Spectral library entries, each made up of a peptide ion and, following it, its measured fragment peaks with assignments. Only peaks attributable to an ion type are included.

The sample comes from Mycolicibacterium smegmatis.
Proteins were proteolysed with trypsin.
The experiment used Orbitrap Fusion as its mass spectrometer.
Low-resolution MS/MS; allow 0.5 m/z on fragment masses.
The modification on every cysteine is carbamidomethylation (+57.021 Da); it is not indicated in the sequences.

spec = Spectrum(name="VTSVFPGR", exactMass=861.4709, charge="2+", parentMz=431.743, mz=[157.1,173.1,175.1,183.1,201.1,329.2,476.3,662.4,663.4,763.4], height=[18,90,67,32,34,41,73,100,17,26], annotation=["y1-H2O","a2","y1","b2-H2O","b2","y3","y4","y6","y6 isotope","y7"])
Estimated confidence: probable, 95%

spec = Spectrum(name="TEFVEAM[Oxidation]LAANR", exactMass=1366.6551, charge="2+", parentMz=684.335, mz=[120.2,175.1,203.2,231.1,271.1,289.0,360.2,378.2,431.2,544.4,659.3,691.4,762.5,763.3,891.5,990.5,1137.6], height=[13,14,43,100,16,13,21,38,16,16,12,16,24,9,36,37,18], annotation=["imm. F","y1","a2","b2","y2-H2O","y2","y3 or b3-H2O","b3","y4","y5","b6-H2O","y6","y7","y7 isotope","y8","y9","y10"])
Estimated confidence: confident, 99%

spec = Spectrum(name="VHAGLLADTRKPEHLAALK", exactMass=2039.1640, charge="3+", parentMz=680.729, mz=[129.1,147.1,166.1,209.2,237.1,242.2,260.2,308.2,331.2,365.3,402.3,450.3,478.3,559.5,594.6,632.6,647.9,652.5,725.6,777.4,778.5,782.2,838.7,866.9,902.5], height=[16,15,48,36,100,11,12,27,12,6,14,5,10,19,10,92,64,15,6,10,6,11,13,27,71], annotation=["y1-H2O","y1","y3 2+","a2","b2","y2-H2O","y2","b3","y3","b4","y4","a5","b5","y15 3+","b17 3+","y11 2+","y18 3+","y6","y13 2+","b8","b8 isotope","y14 2+","y15 2+","y16 2+","y17 2+"])
Estimated confidence: confident, 99%

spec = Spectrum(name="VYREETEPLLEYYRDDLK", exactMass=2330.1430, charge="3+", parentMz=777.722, mz=[129.1,136.0,147.1,235.1,260.2,339.2,502.9,677.4,713.3,809.3,907.5,908.4,979.0,1036.8,1093.2,1101.6,1102.6,1117.6,1214.7,1215.7], height=[24,13,30,19,29,9,20,11,10,7,32,16,12,100,10,22,18,20,12,6], annotation=["y1-H2O","imm. Y","y1","a2","y2","b5 2+","b8 2+","b5","y11 2+","y6","b7","b7 isotope","b15 2+","b16 2+","b17 2+","y8","y8 isotope","b9","y9","y9 isotope"])
Estimated confidence: confident, 99%

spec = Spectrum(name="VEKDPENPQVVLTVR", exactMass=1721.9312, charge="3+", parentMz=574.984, mz=[157.1,201.1,229.2,375.4,454.2,472.1,587.4,626.4,675.2,686.5,698.2,725.3,812.3,814.5,911.6,912.6], height=[19,35,25,23,21,51,100,18,29,93,34,41,29,22,40,18], annotation=["y1-H2O","a2","b2","y3","b4-H2O","b4","y5","y11 2+","b12 2+ or y12-H2O 2+","y6","b6","b13 2+","b7 or y14 2+","y7","y8","y8 isotope"])
Estimated confidence: confident, 99%

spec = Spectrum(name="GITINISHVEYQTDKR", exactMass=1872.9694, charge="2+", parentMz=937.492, mz=[143.1,171.2,175.1,254.1,272.2,285.2,303.2,367.2,481.3,499.4,588.6,632.2,647.3,688.7,745.7,810.5,811.4,818.6,836.4,852.7,928.8,1038.5,1039.5,1064.6,1175.6,1176.7,1262.7,1263.6,1375.7], height=[17,16,40,28,43,6,100,16,13,7,10,11,8,9,18,21,11,6,8,13,14,23,13,7,21,17,38,25,7], annotation=["a2","b2","y1","b3-H2O","b3","y2-H2O","y2","b4-H2O","b5-H2O","b5","y9 2+","y10 2+","y5","y11 2+","y12 2+","y6","y6 isotope","b8-H2O","b8","y14 2+","p-H2O 2+","y8","y8 isotope","b10","y9","y9 isotope","y10","y10 isotope","y11"])
Estimated confidence: confident, 99%